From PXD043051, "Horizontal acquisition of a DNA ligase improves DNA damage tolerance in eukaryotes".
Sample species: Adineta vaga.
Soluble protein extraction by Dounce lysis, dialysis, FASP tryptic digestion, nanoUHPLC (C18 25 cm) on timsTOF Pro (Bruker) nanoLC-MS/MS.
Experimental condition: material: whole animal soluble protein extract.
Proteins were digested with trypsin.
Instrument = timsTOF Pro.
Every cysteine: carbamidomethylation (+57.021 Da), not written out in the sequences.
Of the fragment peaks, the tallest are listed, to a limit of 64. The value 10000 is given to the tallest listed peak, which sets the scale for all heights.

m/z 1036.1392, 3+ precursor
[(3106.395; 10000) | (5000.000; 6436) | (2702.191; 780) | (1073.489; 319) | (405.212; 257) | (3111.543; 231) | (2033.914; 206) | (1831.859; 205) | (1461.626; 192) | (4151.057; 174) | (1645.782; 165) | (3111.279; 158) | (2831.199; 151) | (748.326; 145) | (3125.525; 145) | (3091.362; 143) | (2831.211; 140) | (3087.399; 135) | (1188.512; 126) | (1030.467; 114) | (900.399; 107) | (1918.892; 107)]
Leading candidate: FKEPPPYGPMCDLLWSDPVEDYGHEK
How sure: good, 90%
Also possible: -
Calculated monoisotopic mass: 3105.3888 Da
Bond coverage: 7 of 25
Stretches of unproven order: F1-E3, P4-L14, P18-E20, D21-H24, E25-K26
Interpreted peaks: 3106.395 (precursor) | 2702.191 (y23) | 1073.489 (y9) | 405.212 (b3) | 2033.914 (b17) | 1831.859 (b15) | 1461.626 (y12) | 1645.782 (b14) | 748.326 (y6) | 2831.211 (b24) | 1188.512 (y10) | 1030.467 (precursor-NH3 3+) | 1918.892 (b16)